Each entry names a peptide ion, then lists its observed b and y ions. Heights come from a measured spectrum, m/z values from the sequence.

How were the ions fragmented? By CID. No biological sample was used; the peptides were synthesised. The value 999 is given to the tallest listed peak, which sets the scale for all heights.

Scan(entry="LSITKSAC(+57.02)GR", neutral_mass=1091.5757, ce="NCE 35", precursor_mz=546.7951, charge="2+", peaks={175.119: (60, "y1"), 201.123: (100, "b2"), 232.140: (50, "y2"), 272.179: (20, "b5^2"), 314.207: (40, "b3"), 315.695: (20, "b6^2"), 339.671: (130, "y6^2"), 390.195: (400, "y7^2"), 392.171: (150, "y3"), 415.255: (300, "b4"), 431.229: (60, "b8^2"), 446.737: (919, "y8^2"), 459.739: (70, "b9^2"), 463.208: (360, "y4"), 490.253: (819, "y9^2"), 550.240: (150, "y5"), 630.382: (90, "b6"), 678.335: (759, "y6"), 701.419: (40, "b7"), 779.383: (999, "y7"), 861.450: (50, "b8"), 892.467: (140, "y8"), 918.471: (50, "b9"), 979.499: (40, "y9")})

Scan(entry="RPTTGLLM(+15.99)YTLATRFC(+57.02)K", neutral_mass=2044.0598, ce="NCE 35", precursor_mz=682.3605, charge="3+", peaks={443.744: (125, "b8^2"), 448.245: (250, "y7^2"), 454.212: (250, "y3"), 498.768: (125, "y8^2"), 525.276: (250, "b9^2"), 575.800: (500, "b10^2"), 580.300: (250, "y9^2"), 610.313: (500, "y4"), 626.362: (500, "b6"), 632.342: (125, "b11^2"), 653.818: (125, "y10^2"), 667.860: (874, "b12^2"), 710.360: (250, "y11^2"), 711.361: (500, "y5"), 718.384: (250, "b13^2"), 739.446: (624, "b7"), 766.902: (125, "y12^2"), 782.398: (999, "y6"), 795.413: (250, "y13^2"), 796.435: (375, "b14^2"), 869.969: (500, "b15^2"), 886.482: (500, "b8"), 895.482: (624, "y7"), 896.460: (375, "y15^2"), 944.987: (125, "y16^2"), 949.984: (874, "b16^2"), 996.530: (250, "y8"), 1159.593: (250, "y9")})

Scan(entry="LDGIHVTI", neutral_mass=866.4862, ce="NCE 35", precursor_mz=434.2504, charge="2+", peaks={132.102: (213, "y1"), 229.118: (468, "b2"), 233.150: (383, "y2"), 235.142: (21, "y4^2"), 268.645: (21, "b5^2"), 286.140: (85, "b3"), 318.179: (42, "b6^2"), 320.195: (21, "y6^2"), 332.218: (85, "y3"), 368.703: (617, "b7^2"), 377.708: (276, "y7^2"), 399.224: (85, "b4"), 469.277: (255, "y4"), 536.283: (170, "b5"), 582.361: (85, "y5"), 635.351: (404, "b6"), 639.382: (999, "y6"), 736.399: (850, "b7"), 754.409: (808, "y7")})

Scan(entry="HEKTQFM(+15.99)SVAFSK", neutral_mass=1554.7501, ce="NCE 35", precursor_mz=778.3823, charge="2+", peaks={234.145: (55, "y2"), 267.109: (721, "b2"), 381.213: (250, "y3"), 395.204: (166, "b3"), 452.250: (333, "y4"), 496.251: (83, "b4"), 503.227: (83, "b8^2"), 530.760: (55, "y9^2"), 551.319: (194, "y5"), 552.761: (139, "b9^2"), 588.279: (83, "b10^2"), 624.310: (250, "b5"), 638.351: (250, "y6"), 645.332: (555, "y11^2"), 661.814: (139, "b11^2"), 705.330: (194, "b12^2"), 709.853: (666, "y12^2"), 771.378: (139, "b6"), 785.386: (83, "y7"), 918.414: (166, "b7"), 932.455: (389, "y8"), 1005.446: (55, "b8"), 1060.513: (278, "y9"), 1104.514: (278, "b9"), 1161.561: (833, "y10"), 1175.551: (361, "b10"), 1289.656: (999, "y11"), 1322.620: (222, "b11"), 1409.652: (111, "b12"), 1418.698: (83, "y12")})